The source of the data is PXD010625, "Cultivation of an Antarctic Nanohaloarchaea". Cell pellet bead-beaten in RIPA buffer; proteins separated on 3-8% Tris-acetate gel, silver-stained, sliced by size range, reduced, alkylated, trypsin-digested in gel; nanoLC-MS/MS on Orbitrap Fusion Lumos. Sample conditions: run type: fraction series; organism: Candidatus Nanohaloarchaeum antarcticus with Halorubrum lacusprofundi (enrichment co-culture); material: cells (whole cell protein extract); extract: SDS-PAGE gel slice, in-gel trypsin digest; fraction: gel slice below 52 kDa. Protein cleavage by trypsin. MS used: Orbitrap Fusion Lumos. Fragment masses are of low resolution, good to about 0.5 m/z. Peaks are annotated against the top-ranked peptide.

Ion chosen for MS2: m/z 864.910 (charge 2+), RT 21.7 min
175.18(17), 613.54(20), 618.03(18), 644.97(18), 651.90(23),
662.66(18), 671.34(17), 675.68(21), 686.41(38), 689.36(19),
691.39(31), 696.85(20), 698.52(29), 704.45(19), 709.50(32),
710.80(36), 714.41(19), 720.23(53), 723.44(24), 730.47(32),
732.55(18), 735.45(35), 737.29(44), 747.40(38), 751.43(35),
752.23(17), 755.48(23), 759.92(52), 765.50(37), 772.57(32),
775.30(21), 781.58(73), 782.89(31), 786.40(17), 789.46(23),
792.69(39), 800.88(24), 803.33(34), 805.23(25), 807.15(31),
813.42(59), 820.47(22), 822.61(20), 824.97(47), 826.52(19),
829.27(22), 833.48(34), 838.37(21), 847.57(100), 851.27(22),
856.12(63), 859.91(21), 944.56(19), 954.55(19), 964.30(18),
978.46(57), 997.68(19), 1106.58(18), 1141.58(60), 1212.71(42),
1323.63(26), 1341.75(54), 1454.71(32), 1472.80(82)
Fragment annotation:
y6	691.39
y9	978.46
y10	1141.58
y11	1212.71
y12	1341.75
y13	1472.80
y13^2+	737.29
y14^2+	800.88
b6	751.43
b13	1454.71
y7-NH3	789.46
b12-H2O	1323.63
a6	723.44
y12^2+ or b12^2+	671.34
precursor-H2O^2+	856.12
b6 13C	752.23
Peptide call: KQMEAYGDDSESIKK
Chance of being right: 0.99
PTMs: none
Elemental formula: C72H117N19O28S
Calculated monoisotopic mass: 1727.8036 Da
Share of listed intensity explained: 31%
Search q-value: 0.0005
Stretches of unproven order: G7-D9, S10-I13